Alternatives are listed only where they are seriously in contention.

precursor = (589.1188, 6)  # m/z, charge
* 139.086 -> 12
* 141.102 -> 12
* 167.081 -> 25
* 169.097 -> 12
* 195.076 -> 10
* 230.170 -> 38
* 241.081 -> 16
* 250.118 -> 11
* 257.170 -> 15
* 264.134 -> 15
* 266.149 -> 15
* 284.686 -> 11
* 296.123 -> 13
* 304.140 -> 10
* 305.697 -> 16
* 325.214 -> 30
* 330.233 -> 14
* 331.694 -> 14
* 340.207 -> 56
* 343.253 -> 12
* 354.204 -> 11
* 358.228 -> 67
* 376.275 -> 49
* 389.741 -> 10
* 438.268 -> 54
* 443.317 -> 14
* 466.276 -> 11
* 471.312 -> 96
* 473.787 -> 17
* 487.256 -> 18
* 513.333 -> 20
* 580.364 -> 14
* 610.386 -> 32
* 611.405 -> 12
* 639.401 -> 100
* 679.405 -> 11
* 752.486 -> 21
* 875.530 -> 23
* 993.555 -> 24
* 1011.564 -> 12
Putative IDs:
#1 [TMT6plex]-QLPALDGSLMGPES[Phospho]PPAQEEEAPVS[Phospho]PHK[TMT6plex] (0.85)
#2 something else (0.15)
Modified residues: a TMT 6/10/11-plex tag on the N-terminus, phosphorylation on S14, phosphorylation on S25 and a TMT 6/10/11-plex tag on K28 | Precursor error: +1.0 ppm | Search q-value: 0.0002 | Protein match: Protein KRI1 homolog (KRI1, Q8N9T8) | Protein's organism: Homo sapiens | Observed mass: 3528.669 Da
Annotated peaks: 141.102 -> internal PA-CO | 169.097 -> internal PA | 230.170 -> tag ion | 257.170 -> y2^2 | 266.149 -> internal PPA | 305.697 -> y3^2 | 330.233 -> a1 | 340.207 -> y4-H3PO4^2 | 358.228 -> b1 | 376.275 -> y1 | 389.741 -> y5-H3PO4^2 | 438.268 -> y6-H3PO4^2 | 443.317 -> a2 | 471.312 -> b2 | 473.787 -> y7-H3PO4^2 | 487.256 -> y6^2 | 513.333 -> y2 | 610.386 -> y3 | 611.405 -> a4 | 639.401 -> b4 | 679.405 -> y4-H3PO4 | 752.486 -> b5 | 875.530 -> y6-H3PO4 | 993.555 -> b8-H2O | 1011.564 -> b8

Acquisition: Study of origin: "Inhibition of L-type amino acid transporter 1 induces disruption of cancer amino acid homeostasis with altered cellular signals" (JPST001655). The sample was prepared from Homo sapiens. Recorded for this sample: material: biliary tract cancer cells; strain: KKU-213; time: 30 min; extract: Fe(III)-IMAC phosphopeptide enrichment. Protease for the digest: trypsin. These spectra were measured on Q Exactive.